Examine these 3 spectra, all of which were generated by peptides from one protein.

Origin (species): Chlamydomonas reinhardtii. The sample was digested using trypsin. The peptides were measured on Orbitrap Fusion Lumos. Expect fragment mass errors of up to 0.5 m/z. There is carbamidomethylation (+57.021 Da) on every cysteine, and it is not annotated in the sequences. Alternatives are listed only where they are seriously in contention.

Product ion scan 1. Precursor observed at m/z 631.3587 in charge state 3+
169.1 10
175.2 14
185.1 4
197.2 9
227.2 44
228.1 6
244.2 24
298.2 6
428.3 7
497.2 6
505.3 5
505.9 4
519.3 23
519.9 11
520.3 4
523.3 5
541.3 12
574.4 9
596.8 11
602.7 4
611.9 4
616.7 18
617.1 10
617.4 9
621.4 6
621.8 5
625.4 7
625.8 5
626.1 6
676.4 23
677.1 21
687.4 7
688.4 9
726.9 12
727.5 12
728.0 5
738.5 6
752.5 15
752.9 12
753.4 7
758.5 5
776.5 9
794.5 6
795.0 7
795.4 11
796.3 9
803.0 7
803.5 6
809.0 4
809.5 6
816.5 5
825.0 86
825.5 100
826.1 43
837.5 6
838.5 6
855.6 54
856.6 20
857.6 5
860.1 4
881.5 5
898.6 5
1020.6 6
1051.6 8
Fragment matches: 175.2 (y1), 227.2 (b2-NH3), 244.2 (b2), 428.3 (y8²⁺), 519.3 (b9²⁺), 523.3 (b5-H2O), 541.3 (b5), 574.4 (y5), 621.4 (b6-NH3), 676.4 (y12²⁺), 687.4 (y6), 688.4 (b13²⁺), 726.9 (y13²⁺), 752.5 (b14²⁺), 758.5 (y7), 776.5 (y14²⁺), 809.0 (b15²⁺), 825.0 (y15²⁺), 855.6 (y8), 856.6 (y8 13C), 881.5 (b8)
Leading candidate: SRPVTPWGRPALGQLTR 99%

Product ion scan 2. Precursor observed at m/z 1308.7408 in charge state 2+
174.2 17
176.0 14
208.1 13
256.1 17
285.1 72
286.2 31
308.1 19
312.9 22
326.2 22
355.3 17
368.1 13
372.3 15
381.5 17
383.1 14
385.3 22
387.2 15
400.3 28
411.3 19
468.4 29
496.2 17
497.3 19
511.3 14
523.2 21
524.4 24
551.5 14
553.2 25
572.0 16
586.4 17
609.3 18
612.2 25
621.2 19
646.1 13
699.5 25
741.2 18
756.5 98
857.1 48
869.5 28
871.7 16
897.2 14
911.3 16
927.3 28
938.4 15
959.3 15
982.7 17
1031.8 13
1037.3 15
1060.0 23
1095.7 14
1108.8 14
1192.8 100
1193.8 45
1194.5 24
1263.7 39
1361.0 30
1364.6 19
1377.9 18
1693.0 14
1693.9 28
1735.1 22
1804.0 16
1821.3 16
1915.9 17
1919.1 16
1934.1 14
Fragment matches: 285.1 (b3), 385.3 (y3), 553.2 (b6-NH3), 699.5 (y6), 756.5 (y7), 869.5 (y8), 911.3 (y17²⁺), 982.7 (y9), 1095.7 (y10), 1192.8 (y11), 1193.8 (y11 13C), 1263.7 (y12), 1377.9 (y13), 1693.0 (y16), 1804.0 (y17-NH3), 1934.1 (y18)
Leading candidate: GLNIGDIIQSDLNAPILIGNSLPLR 99%

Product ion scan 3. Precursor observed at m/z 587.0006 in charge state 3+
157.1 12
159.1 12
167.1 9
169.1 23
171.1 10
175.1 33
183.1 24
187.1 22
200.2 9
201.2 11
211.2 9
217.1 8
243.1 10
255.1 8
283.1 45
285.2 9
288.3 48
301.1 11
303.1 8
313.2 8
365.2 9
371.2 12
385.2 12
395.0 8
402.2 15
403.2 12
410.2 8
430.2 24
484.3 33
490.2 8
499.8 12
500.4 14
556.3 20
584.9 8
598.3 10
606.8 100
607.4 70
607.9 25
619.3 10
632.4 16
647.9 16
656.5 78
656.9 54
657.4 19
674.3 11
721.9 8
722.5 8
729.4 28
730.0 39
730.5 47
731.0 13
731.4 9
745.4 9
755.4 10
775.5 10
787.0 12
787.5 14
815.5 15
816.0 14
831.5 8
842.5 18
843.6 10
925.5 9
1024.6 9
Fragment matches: 157.1 (y1-H2O), 159.1 (a2), 169.1 (b2-H2O), 175.1 (y1), 187.1 (b2), 283.1 (b3-H2O), 288.3 (y2), 301.1 (b3), 430.2 (b4-H2O), 499.8 (y8²⁺), 556.3 (y9²⁺), 606.8 (y10²⁺), 632.4 (y5), 656.5 (y11²⁺), 729.4 (y6), 730.0 (y12²⁺), 787.5 (y13²⁺), 815.5 (y14²⁺), 842.5 (y7), 843.6 (y7 13C)
Leading candidate: EGNFVTIRLPSKEIR 99%

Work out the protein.
Large ribosomal subunit protein uL2c (rpl2, Q8HTL2).

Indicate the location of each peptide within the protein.
GLNIGDIIQSDLNAPILIGNSLPLR (111-135), EGNFVTIRLPSKEIR (170-184), SRPVTPWGRPALGQLTR (246-262).

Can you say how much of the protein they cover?
Of 278 residues, they cover 57 (21%).